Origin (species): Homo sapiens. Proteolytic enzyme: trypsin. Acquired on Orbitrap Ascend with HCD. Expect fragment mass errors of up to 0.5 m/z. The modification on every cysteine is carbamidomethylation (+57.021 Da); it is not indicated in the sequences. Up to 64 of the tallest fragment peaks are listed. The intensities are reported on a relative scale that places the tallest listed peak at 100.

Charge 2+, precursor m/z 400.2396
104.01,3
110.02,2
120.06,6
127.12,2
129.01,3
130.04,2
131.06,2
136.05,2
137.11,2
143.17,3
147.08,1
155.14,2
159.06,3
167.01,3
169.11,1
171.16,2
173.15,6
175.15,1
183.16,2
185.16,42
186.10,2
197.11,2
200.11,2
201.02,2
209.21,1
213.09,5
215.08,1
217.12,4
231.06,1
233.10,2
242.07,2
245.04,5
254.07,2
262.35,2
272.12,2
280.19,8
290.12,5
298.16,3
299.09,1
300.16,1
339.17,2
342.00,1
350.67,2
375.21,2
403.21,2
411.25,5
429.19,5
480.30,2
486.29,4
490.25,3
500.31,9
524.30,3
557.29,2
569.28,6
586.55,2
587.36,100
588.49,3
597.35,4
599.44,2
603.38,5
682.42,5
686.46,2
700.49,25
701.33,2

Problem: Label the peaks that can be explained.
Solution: 298.16 is y2 +IR(+10.01); 429.19 is y3 +M; 500.31 is y4 +A; 587.36 is y5 +S; 700.49 is y6 +L; 213.09 is b2 +VL; 280.19 is y2-H2O; 411.25 is y3-H2O; 569.28 is y5-H2O; 682.42 is y6-H2O; 597.35 is b6-H2O; 185.16 is y1 or a2; 104.01 is imm M; 588.49 is y5 isotope; 701.33 is y6 isotope

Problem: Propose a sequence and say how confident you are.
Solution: VLSAMIR(+10.01)
Confidence in the match: 0.99